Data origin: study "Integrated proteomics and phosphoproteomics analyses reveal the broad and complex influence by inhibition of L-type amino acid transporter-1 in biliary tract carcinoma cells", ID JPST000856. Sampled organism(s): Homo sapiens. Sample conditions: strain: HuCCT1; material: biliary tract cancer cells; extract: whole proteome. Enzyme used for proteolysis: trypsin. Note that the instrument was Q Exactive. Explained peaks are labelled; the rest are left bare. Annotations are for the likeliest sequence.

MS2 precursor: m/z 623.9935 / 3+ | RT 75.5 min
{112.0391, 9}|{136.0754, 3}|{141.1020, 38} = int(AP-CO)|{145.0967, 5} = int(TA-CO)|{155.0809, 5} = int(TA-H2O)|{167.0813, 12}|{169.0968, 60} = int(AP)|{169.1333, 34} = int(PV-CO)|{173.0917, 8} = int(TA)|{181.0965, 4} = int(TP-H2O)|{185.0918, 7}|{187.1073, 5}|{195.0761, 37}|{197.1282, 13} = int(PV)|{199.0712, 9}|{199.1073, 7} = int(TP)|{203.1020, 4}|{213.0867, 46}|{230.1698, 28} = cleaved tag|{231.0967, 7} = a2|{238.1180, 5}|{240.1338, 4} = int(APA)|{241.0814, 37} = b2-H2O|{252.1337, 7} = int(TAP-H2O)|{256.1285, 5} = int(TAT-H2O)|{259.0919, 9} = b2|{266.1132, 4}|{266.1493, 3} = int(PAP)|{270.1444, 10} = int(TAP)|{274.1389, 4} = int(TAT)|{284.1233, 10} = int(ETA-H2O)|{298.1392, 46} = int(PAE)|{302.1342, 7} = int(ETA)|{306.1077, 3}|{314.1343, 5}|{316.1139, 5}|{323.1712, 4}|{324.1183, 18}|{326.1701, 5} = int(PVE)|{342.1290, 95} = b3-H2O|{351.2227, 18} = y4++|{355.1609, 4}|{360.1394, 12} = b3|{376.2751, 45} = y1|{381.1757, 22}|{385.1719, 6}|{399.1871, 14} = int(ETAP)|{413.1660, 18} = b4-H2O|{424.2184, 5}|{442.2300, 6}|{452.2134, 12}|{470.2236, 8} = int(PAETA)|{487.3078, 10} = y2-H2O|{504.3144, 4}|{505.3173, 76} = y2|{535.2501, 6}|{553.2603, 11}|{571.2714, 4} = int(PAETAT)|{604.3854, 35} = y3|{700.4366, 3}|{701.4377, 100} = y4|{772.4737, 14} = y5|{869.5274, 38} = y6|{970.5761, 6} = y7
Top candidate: [+42.0106]-SETAPAETATPAPVEK[+229.1629]
Posterior probability: 99%
Modifications: acetylation on the N-terminus and a TMT 6/10/11-plex tag on K16 | Mass error: +0.9 ppm | Explained intensity: 77% | Observed mass: 1868.959 Da | Residues whose order the peaks leave open: S1-E2, A4-A9